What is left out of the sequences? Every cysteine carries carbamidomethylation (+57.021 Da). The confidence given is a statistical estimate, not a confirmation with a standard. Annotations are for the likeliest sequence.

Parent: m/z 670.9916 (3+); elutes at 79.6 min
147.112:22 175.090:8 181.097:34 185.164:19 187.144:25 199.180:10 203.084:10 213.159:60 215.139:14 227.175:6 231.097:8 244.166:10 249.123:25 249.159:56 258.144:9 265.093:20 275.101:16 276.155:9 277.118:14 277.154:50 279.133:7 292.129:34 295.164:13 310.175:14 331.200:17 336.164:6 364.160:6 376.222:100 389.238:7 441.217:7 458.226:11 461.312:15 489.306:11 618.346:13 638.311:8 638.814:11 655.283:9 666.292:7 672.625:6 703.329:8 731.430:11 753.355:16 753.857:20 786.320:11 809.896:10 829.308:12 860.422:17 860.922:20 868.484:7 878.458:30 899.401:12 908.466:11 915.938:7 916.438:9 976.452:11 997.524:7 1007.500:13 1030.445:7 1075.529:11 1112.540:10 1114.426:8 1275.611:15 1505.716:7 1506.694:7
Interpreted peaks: 147.112 (y1); 276.155 (y2); 389.238 (y3); 618.346 (y5); 731.430 (y6); 868.484 (y7); 997.524 (y8); 1112.540 (y9); 1275.611 (y10); 638.311 (y10(2+)); 1505.716 (y12); 753.355 (y12(2+)); 809.896 (y13(2+)); 860.422 (y14(2+)); 292.129 (b2); 899.401 (b7); 258.144 (y2-18); 915.938 (y15-17(2+)); 275.101 (b2-17); 638.814 (y10(2+) iso1); 753.857 (y12(2+) iso1); 860.922 (y14(2+) iso1); 916.438 (y15-17(2+) iso1)
Sequence: YQTITEYDEHLTQLEK, 0.50 or YQTLTEYDEHLTQLEK, 0.50
Neutral mass: 2009.953 Da

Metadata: The biological material was derived from Homo sapiens. Sample conditions: strain: K562; treatment: none (nuclear proteome); extract: nuclear extract, FASP digest; method: label-free, SAX fractionation; fraction: SAX pH 4. Fragmentation used: HCD.